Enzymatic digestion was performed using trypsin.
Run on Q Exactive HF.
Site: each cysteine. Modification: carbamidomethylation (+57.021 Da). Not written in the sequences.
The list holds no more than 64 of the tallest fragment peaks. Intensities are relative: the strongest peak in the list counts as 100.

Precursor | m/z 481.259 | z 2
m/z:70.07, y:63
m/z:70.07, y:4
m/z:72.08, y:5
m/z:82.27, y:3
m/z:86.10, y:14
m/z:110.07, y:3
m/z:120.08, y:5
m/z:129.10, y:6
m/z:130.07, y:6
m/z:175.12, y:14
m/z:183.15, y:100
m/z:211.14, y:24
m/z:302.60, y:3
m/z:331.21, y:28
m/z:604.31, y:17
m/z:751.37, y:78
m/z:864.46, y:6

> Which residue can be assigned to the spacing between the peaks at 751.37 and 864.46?
The match is leucine or isoleucine (L/I): gap 113.09, residue mass 113.08.

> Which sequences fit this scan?
PIFGTDGVR
Assignment confidence: strong, 90%
Alternative assignments: PLFGTDGVR, very weak, 5%

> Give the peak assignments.
- y1, 175.12
- y3, 331.21
- y6, 604.31
- y7, 751.37
- y8, 864.46
- b2, 211.14
- a2, 183.15
- P immonium, 70.07
- V immonium, 72.08
- L/I immonium, 86.10
- F immonium, 120.08

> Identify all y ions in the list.
y1, y3, y6, y7 and y8.

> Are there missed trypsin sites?
Zero missed sites.

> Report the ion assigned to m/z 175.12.
The signal at m/z 175.12 corresponds to y1, namely the last residue (R), charge 1+.